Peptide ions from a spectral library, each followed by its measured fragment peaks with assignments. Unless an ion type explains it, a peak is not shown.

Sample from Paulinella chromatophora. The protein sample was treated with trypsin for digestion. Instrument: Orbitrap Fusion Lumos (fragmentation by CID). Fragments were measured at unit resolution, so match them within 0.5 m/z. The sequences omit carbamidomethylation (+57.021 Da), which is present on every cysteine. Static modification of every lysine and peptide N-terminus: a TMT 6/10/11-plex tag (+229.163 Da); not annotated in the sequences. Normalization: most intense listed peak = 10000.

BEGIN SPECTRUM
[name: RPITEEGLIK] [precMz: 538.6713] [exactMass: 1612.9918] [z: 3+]
(245.2, 392) (y2^2+), (349.2, 826) (b4^2+), (376.3, 10000) (y1)
(386.3, 748) (b1), (413.9, 5947) (b5^2+), (478.5, 7422) (b6^2+)
(489.3, 9829) (y2), (490.4, 1313) (y2 M+1), (498.3, 1006) (b7-NH3^2+ or b7-H2O^2+)
(506.8, 4324) (b7^2+), (532.7, 3545) (prec-H2O^3+), (563.4, 6963) (b8^2+)
(579.4, 948) (b3-NH3), (602.4, 1295) (y3), (606.0, 473) (y9-H2O^2+)
(620.1, 4504) (b9^2+), (659.5, 6499) (y4), (660.5, 1201) (y4 M+1)
(680.3, 551) (b4-NH3), (788.5, 2795) (y5), (789.5, 695) (y5 M+1)
(826.4, 524) (b5), (955.4, 403) (b6), (1012.5, 938) (b7)
(1013.6, 395) (b7 M+1), (1125.6, 1050) (b8)
END SPECTRUM
Certainty: 99%

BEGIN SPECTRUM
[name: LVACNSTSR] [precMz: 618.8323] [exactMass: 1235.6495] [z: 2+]
(315.3, 2883) (a1), (343.3, 6147) (b1), (346.2, 383) (y3-NH3)
(414.3, 798) (a2), (442.3, 4727) (b2), (443.4, 540) (b2 M+1)
(450.2, 521) (y4), (513.4, 2957) (b3), (514.4, 446) (b3 M+1)
(547.2, 524) (y5-NH3), (564.3, 1196) (y5), (610.2, 9561) (prec-H2O^2+)
(673.4, 1517) (b4), (724.2, 1685) (y6), (725.4, 289) (y6 M+1)
(787.4, 1627) (b5), (788.3, 859) (b5 M+1), (795.5, 6948) (y7)
(856.4, 504) (b6-H2O), (874.5, 2017) (b6), (877.3, 538) (y8-NH3)
(894.4, 10000) (y8), (895.4, 2122) (y8 M+1), (957.5, 660) (b7-H2O)
(975.5, 2123) (b7), (1044.4, 544) (b8-H2O), (1062.5, 1473) (b8)
(1063.5, 530) (b8 M+1)
END SPECTRUM
Certainty: 99%

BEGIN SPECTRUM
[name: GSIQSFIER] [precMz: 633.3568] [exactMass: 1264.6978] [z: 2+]
(287.2, 2855) (b1), (346.2, 1377) (a2), (374.3, 1967) (b2)
(400.2, 2218) (y3-NH3), (459.3, 1157) (a3), (487.3, 3266) (b3)
(564.2, 1209) (y4), (587.3, 1223) (a4), (615.4, 6280) (b4)
(616.3, 815) (b4 M+1), (624.2, 8009) (prec-H2O^2+), (651.3, 2375) (y5)
(684.4, 4404) (b5-H2O), (702.4, 5388) (b5), (703.3, 821) (b5 M+1)
(762.3, 679) (y6-NH3), (779.3, 1783) (y6), (780.3, 707) (y6 M+1)
(849.4, 9196) (b6), (850.4, 2678) (b6 M+1), (892.4, 2019) (y7)
(962.5, 10000) (b7), (963.6, 1282) (b7 M+1), (979.5, 2019) (y8)
END SPECTRUM
Certainty: 99%

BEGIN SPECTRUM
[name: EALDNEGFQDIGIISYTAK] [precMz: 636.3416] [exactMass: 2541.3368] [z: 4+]
(376.3, 10000) (y1), (377.2, 2068) (y1 M+1), (447.3, 9673) (y2)
(448.2, 2761) (y2 M+1), (451.2, 3896) (b6^2+), (479.8, 3550) (b7^2+)
(541.3, 2448) (y8^2+), (548.3, 8555) (y3), (549.3, 2256) (y3 M+1)
(617.6, 3840) (b9^2+), (655.6, 1404) (y10^2+), (675.0, 2213) (b10^2+)
(719.7, 5698) (y11^2+), (731.3, 2103) (b11^2+), (759.9, 2081) (b12^2+)
(772.3, 1159) (b5), (798.4, 1451) (y5), (816.4, 2184) (b13^2+)
(821.8, 4604) (y13^2+), (873.4, 1809) (a6 or b14^2+), (901.4, 1649) (b6)
(958.4, 2886) (b7), (959.4, 1699) (b7 M+1), (1105.5, 959) (b8)
END SPECTRUM
Certainty: 99%